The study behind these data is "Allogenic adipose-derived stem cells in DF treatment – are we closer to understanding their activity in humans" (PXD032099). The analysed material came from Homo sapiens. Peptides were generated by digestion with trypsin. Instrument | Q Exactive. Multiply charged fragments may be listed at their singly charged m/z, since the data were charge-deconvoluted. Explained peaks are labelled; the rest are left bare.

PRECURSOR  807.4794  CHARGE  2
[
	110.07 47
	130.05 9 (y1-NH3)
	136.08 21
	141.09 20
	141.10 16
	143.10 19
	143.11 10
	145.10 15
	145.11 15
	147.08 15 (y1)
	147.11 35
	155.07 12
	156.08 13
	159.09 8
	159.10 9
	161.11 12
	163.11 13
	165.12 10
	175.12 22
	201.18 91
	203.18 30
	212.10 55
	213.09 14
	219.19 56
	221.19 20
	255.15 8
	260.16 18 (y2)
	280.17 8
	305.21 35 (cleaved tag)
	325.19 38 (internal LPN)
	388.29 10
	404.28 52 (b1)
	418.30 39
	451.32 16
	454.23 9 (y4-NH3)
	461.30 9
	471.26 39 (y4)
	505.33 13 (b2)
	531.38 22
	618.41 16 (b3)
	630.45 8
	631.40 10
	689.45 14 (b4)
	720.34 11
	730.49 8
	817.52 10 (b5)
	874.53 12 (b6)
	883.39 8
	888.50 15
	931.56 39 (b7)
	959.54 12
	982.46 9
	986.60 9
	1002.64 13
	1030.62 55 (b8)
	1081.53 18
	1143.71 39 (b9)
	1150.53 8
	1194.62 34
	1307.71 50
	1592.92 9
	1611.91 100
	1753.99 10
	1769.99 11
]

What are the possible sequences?
(itraq8)-VTIAQGGVLPNIQ (confidence 99%)

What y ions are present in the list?
y1, y2 and y4.

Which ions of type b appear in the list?
b1, b2, b3, b4, b5, b6, b7, b8 and b9.